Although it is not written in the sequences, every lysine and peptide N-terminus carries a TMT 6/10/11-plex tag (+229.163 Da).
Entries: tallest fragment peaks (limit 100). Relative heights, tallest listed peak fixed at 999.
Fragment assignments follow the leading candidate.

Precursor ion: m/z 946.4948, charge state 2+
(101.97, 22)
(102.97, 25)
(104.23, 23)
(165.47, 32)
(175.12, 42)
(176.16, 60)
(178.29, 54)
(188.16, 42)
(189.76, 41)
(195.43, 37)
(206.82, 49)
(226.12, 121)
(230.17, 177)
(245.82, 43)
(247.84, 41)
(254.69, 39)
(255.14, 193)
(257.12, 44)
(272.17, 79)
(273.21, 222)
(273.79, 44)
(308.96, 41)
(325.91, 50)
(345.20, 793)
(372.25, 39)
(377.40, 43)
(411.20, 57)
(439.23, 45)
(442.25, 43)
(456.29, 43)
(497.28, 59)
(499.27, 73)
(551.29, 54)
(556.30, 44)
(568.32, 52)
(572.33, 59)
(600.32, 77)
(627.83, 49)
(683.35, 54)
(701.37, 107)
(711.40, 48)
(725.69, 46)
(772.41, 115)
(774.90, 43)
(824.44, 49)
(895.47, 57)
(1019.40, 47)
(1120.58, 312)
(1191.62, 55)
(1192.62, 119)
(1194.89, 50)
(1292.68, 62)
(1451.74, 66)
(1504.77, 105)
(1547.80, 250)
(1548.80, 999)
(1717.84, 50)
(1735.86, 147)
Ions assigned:
* 175.12 = y1
* 226.12 = int(PQ)
* 230.17 = cleaved tag
* 255.14 = y2-NH3
* 257.12 = int(AAN)
* 272.17 = y2
* 345.20 = b1
* 411.20 = int(PGAAN)
* 442.25 = b2
* 497.28 = y4
* 499.27 = b3
* 551.29 = y5-NH3
* 568.32 = y5
* 600.32 = b4
* 683.35 = b5-H2O
* 701.37 = b5
* 772.41 = b6
* 824.44 = y8
* 895.47 = y9
* 1120.58 = y12
* 1191.62 = y13
* 1292.68 = y14
* 1547.80 = y17
Suggested sequence: DPGTTAPGAANAAAPQPR - 0.99
Modifications: only the fixed ones | Elemental formula: C77[13C]4H131N24[15N]O27 | Theoretical neutral mass: 1890.9751 Da | Mass error: -0.0 ppm | Intensity explained: 50% | Bond coverage: 12 of 17 | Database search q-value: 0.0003 | From protein: Lysyl oxidase homolog (LOX, A0A8C0Q980) | Residues: 71-88 | Neutral mass: 1890.975 Da

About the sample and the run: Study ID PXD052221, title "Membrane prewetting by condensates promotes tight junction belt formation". Taxonomy: Canis lupus familiaris. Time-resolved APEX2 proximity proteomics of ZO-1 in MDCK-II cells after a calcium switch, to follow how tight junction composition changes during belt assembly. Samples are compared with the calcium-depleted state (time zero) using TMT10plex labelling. Sample conditions: strain: MDCK-II. The peptides result from digestion with trypsin. Note that the instrument was Orbitrap Fusion Lumos.